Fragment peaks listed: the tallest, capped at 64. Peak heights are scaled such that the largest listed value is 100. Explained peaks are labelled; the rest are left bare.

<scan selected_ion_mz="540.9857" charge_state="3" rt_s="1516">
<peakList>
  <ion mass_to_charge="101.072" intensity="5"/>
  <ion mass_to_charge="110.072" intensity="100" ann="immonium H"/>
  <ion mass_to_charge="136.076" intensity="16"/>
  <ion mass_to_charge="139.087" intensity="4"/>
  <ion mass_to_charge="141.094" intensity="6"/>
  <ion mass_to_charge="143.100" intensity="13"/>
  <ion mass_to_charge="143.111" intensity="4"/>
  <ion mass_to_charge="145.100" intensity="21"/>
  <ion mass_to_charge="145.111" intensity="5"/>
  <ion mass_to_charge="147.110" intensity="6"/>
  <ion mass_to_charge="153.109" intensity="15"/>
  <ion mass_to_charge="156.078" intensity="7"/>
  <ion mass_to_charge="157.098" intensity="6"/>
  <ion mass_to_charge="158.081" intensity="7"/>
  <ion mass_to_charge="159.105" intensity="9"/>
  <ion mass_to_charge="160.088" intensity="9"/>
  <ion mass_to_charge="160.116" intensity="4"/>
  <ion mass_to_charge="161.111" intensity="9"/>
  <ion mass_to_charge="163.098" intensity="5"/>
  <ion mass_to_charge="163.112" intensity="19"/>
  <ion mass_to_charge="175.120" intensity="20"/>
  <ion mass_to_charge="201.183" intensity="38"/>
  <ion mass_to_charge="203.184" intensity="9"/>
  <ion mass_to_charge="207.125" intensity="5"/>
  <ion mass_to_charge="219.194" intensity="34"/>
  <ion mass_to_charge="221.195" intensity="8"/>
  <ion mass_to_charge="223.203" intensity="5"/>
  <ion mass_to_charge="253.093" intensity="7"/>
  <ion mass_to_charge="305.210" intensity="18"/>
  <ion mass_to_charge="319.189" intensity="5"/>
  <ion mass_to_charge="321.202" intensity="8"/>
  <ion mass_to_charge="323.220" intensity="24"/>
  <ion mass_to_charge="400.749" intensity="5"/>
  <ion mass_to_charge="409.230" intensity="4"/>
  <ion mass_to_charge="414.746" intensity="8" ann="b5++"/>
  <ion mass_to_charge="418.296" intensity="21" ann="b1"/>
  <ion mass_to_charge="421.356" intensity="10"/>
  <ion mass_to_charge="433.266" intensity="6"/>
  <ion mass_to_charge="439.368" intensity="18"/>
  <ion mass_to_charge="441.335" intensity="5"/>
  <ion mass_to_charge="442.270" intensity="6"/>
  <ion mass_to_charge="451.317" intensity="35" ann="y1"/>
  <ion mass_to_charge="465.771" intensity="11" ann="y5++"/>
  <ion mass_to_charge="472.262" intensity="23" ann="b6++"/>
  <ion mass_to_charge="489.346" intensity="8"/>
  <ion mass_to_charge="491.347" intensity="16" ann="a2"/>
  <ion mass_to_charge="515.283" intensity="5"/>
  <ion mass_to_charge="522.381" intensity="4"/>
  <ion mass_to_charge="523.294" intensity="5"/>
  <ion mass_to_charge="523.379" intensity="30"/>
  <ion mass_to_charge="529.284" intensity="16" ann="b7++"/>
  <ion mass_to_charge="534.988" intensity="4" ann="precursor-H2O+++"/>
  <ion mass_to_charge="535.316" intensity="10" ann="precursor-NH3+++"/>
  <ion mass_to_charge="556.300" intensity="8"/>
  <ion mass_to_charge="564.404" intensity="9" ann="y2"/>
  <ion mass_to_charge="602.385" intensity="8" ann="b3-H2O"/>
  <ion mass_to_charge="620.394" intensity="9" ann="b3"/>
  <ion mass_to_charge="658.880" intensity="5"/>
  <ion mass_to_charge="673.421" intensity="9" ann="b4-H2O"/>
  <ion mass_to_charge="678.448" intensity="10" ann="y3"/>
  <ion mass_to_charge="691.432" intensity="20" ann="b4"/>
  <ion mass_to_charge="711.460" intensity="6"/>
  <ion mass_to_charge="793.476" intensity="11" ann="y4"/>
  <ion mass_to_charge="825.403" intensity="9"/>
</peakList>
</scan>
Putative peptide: [iTRAQ8plex]-ITTAHDNLK[iTRAQ8plex] 0.99
Calculated mass: 1619.9456 Da
Backbone bonds with an ion: 7 of 8
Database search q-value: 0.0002
Species: Penaeus vannamei
Precursor neutral mass: 1619.935 Da
Residues the ladder does not order: none

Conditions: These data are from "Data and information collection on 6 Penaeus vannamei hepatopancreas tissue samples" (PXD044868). Sample organism: Penaeus vannamei. Experimental condition: material: hepatopancreas; treatment: white spot syndrome virus infection; time: 12 h post infection. Enzymatic digestion was performed using trypsin. Acquisition instrument: Q Exactive HF.